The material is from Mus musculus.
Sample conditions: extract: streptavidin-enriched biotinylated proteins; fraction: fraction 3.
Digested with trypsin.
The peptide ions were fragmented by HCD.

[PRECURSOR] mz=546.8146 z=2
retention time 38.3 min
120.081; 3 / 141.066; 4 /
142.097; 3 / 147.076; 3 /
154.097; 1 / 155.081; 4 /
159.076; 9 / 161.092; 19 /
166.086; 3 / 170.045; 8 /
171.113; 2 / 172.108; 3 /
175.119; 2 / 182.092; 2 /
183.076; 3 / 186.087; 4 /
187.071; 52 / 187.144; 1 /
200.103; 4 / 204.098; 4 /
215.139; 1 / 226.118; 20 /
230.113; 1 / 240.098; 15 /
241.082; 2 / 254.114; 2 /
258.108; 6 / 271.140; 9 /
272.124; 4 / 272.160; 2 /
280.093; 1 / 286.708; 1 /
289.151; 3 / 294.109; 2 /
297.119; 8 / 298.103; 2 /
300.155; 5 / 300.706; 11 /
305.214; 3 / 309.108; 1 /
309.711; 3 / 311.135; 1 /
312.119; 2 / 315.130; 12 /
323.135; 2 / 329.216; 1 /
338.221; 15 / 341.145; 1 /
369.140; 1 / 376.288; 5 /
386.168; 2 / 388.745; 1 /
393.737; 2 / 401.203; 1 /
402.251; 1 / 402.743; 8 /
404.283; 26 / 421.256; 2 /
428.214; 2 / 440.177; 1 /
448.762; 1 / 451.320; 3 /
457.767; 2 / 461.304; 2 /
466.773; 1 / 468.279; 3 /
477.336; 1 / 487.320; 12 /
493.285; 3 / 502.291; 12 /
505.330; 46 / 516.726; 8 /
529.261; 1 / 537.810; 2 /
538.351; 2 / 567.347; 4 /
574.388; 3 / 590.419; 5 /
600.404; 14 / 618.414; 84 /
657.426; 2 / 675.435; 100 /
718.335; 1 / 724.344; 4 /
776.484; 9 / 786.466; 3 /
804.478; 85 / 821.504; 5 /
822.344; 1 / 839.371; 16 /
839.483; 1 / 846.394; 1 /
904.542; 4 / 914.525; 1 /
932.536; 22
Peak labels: 675.435 b4, 804.478 b5, 618.414 b3, 187.071 internal-GE, 505.330 b2, 404.283 b1, 932.536 b6, 161.092 y2, 240.098 internal-EQ-H2O, 600.404 b3-H2O, 315.130 internal-GEQ, 487.320 b2-H2O, 776.484 a5, 159.076 internal-GE-CO, 271.140 y3-H2O, 297.119 internal-GEQ-H2O, 258.108 internal-EQ, 590.419 a3, 300.155 internal-LGE, 376.288 a1, 904.542 a6, 272.124 y3-NH3, 200.103 internal-QA, 172.108 internal-QA-CO, 305.214 intact tag, 289.151 y3, 786.466 b5-H2O, 171.113 internal-LG, 657.426 b4-H2O, 428.214 internal-LGEQ, 272.160 internal-TLG, 386.168 internal-GEQA, 537.810 parent-H2O++, 215.139 internal-TL, 187.144 internal-TL-CO, 230.113 internal-EQ-CO, 401.203 internal-TLGE, 914.525 b6-H2O, 477.336 a2
ID: [TMTpro]-VTLGEQAA (99%)
Modified residues: a TMTpro tag on the N-terminus; Formula: C41[13C]7H82N10[15N]2O16; Theoretical neutral mass: 1091.6147 Da; Explained intensity: 75%; Bonds covered: 6 of 7; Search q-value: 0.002; Order not fixed by the main ion series: none